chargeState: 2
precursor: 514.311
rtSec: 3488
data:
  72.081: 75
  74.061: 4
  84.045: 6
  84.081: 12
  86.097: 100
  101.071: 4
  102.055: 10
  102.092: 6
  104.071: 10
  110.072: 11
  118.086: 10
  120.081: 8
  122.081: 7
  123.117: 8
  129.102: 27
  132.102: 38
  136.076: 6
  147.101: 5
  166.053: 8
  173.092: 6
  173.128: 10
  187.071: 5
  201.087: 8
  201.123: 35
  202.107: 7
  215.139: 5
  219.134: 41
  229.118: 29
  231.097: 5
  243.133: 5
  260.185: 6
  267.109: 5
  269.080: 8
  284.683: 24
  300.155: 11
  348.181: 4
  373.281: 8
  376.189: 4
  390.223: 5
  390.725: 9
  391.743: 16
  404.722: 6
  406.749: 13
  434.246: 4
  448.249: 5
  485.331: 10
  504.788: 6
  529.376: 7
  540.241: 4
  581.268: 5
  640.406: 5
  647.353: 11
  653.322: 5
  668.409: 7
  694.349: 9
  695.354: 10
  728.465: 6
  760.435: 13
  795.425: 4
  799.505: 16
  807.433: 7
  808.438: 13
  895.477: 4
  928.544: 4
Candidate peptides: {"VEAAQGVKIL": 0.99}
Mods: none
Formula: C46H82N12O14
Theoretical neutral mass: 1026.6073 Da
Bonds covered: 6 of 9
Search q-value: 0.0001
Source protein: Eukaryotic translation initiation factor 5B (EIF5B, O60841)
Residues: 925-934
Organism: Homo sapiens
Measured neutral mass: 1026.607 Da
Order taken from the database: A4-Q5, G6-V7, K8-I9
Fragment matches:
m/z 86.097: Imm-L/I
m/z 72.081: Imm-V
m/z 132.102: y1+
m/z 201.123: a2+
m/z 229.118: b2+
m/z 391.743: y8-NH3++
m/z 799.505: y8+
m/z 84.081: Imm-K-NH3
m/z 300.155: b3+
m/z 102.055: Imm-E
m/z 201.087: internal EA
m/z 373.281: y3+
m/z 529.376: y5+
m/z 173.092: internal EA-CO
m/z 84.045: Imm-E-H2O
m/z 728.465: y7+
m/z 640.406: y6-NH3+
m/z 928.544: y9+
m/z 101.071: Imm-Q

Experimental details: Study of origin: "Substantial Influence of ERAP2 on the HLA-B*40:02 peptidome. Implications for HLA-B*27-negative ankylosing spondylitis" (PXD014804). In terms of species, the sample is from Homo sapiens. Recorded for this sample: strain: HMy2.C1R transfected with HLA-B*40:02; material: B lymphoblastoid cells; extract: HLA class I-bound peptides (W6/32 immunoaffinity, acid elution). Peptides analyzed as is, no protease digest. Mass spectrometer Q Exactive, fragmentation HCD.